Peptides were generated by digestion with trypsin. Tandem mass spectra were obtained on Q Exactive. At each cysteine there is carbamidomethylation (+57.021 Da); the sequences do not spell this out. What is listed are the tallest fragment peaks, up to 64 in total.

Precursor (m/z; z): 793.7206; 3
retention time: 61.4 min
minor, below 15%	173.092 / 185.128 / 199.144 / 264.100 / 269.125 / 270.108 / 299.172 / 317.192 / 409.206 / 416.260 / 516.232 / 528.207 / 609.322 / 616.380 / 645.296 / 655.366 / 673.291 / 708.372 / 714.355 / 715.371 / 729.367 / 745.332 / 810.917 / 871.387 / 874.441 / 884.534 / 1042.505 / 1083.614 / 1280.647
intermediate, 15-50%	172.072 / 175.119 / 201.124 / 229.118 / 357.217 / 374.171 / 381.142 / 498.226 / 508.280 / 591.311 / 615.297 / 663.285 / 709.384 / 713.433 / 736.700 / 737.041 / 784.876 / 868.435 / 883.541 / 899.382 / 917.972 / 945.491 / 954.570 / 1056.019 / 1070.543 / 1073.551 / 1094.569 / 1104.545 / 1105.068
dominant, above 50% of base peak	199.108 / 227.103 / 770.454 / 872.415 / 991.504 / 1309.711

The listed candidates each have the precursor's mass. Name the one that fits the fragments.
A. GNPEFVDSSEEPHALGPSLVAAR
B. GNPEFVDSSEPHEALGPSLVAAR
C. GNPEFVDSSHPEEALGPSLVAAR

C = GNPEFVDSSHPEEALGPSLVAAR. Matched b and y ions: 17 for A, 18 for B and 20 for C.

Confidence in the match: good
Fragment ions:
- b2+, 172.072
- y1+, 175.119
- AL internal, 185.128
- PE-CO internal, 199.108
- SL internal, 201.124
- PE internal, 227.103
- b3+, 269.125
- y3+, 317.192
- y7++, 357.217
- PEF internal, 374.171
- b4-NH3+, 381.142
- y4+, 416.260
- b5-NH3+, 528.207
- y6+, 616.380
- y13++, 655.366
- y7+, 713.433
- y14-NH3++, 715.371
- y21+++, 736.700
- y21+++ 13C, 737.041
- y8+, 770.454
- y16++, 810.917
- y17++, 868.435
- y9+, 883.541
- y18++, 917.972
- y10+, 954.570
- y19++, 991.504
- y20++, 1056.019
- y11+, 1083.614
- y21++, 1104.545
- y13+, 1309.711